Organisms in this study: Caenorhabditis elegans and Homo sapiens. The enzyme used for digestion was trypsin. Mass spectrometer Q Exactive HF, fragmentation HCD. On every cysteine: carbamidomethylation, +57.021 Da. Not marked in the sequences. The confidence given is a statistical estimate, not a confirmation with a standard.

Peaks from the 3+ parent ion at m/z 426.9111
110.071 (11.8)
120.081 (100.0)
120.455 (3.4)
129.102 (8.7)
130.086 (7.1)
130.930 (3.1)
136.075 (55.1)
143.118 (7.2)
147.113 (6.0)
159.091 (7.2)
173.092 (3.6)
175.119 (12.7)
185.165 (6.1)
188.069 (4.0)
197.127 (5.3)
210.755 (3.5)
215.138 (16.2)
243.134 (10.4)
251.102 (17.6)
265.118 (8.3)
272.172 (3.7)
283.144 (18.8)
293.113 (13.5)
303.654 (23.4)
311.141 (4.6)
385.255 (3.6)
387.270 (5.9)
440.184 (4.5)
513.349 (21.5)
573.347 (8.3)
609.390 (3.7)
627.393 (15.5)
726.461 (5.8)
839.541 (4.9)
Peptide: FYELVNPLRK, 0.99
PTMs: none
Formula: C61H95N15O15
Mass error: -1.4 ppm
Bond coverage: 6 of 9
Protein: Progesterone-induced-blocking factor 1 (PIBF1, Q8WXW3)
Position in protein: 187-196
Observed mass: 1277.711 Da
Assignments: imm. F at 120.081; y(1)-H2O at 129.102; y(1)-NH3 at 130.086; imm. Y at 136.075; y(1) at 147.113; int EL-CO at 215.138; int EL at 243.134; int YE-CO at 265.118; a(2) at 283.144; int YE at 293.113; b(2) at 311.141; b(3) at 440.184; y(4) at 513.349; y(5) at 627.393; y(6) at 726.461; y(7) at 839.541